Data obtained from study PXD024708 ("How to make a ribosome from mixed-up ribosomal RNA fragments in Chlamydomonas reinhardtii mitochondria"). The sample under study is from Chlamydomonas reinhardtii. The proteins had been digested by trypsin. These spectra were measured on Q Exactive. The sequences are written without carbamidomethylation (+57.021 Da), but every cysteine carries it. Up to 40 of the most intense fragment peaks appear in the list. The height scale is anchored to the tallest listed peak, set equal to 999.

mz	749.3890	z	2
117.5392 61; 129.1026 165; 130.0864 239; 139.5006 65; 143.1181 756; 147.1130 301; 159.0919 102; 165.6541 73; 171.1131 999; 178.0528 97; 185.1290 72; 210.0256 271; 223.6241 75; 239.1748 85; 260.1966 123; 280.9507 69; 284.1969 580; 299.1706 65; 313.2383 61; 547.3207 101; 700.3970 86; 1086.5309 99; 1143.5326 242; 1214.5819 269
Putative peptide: AVLAGSADHETWLK
Confidence in the match: 99%
Modifications: none; Elemental formula: C67H104N18O21; Calculated monoisotopic mass: 1496.7623 Da; Precursor error: +0.7 ppm; Explained intensity: 75%; Cleavages seen: 6 of 13; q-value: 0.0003; Protein: Small ribosomal subunit protein uS10 domain-containing protein (CHLRE_24g755297v5, A0A2K3CN25); Organism: Chlamydomonas reinhardtii; Order not fixed by the main ion series: A1-V2, A4-G5, S6-E10, T11-W12
Marked peaks: y1 (147.1130), y2 (260.1966), y4 (547.3207), y9 (1086.5309), y11 (1214.5819), b2 (171.1131), b3 (284.1969), y1-H2O (129.1026), y1-NH3 (130.0864), a2 (143.1181), LA internal (185.1290), W immonium (159.0919)